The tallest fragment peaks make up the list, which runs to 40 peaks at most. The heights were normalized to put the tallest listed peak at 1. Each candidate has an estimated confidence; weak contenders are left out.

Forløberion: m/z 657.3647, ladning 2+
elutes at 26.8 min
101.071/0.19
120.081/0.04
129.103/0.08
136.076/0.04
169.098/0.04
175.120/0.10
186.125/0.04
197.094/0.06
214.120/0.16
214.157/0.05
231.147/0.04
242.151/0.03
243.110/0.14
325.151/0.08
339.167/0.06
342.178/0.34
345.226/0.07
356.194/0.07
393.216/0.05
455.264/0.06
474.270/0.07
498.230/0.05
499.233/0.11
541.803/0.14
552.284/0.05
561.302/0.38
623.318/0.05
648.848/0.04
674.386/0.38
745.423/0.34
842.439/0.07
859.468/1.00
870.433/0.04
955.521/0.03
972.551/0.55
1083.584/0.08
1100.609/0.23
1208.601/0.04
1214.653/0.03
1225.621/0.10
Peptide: VNQLNALSEAVR (secure, 99%)
Share of listed intensity explained: 87% | Cleavages seen: 10 of 11 | Protein: DUF3786 domain-containing protein (SAMN02745219_00942, A0A1M6DKE7) | Residues: 2-13 | Residues whose order the peaks leave open: A10-V11
Peak identities: imm. Q = 101.07, y1 = 175.12, a2 = 186.13, b2-NH3 = 197.09, b2 = 214.12, int. QL-CO = 214.16, int. QL = 242.15, int. NQ = 243.11, b3-NH3 = 325.15, b3 = 342.18, y3 = 345.23, int. NQL = 356.19, b4 = 455.26, y4 = 474.27, y10-H2O 2+ = 541.80, b5-NH3 = 552.28, y5 = 561.30, b6-NH3 = 623.32, prec-NH3 2+ = 648.85, y6 = 674.39, y7 = 745.42, y8-NH3 = 842.44, y8 = 859.47, y9-NH3 = 955.52, y9 = 972.55, y10-NH3 = 1083.58, y10 = 1100.61, y11 = 1214.65

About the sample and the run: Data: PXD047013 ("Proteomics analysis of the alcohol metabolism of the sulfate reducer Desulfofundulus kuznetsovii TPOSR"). Sample from Desulfofundulus sp. TPOSR. Experimental condition: strain: TPOSR (DSM 110707); genome: GCF_011393055.1; material: cells; treatment: lactate (20 mM) as electron donor; time: mid-exponential phase. Enzyme used for proteolysis: trypsin. The fragmentation method was HCD, and the measurements were made on Orbitrap Exploris 480.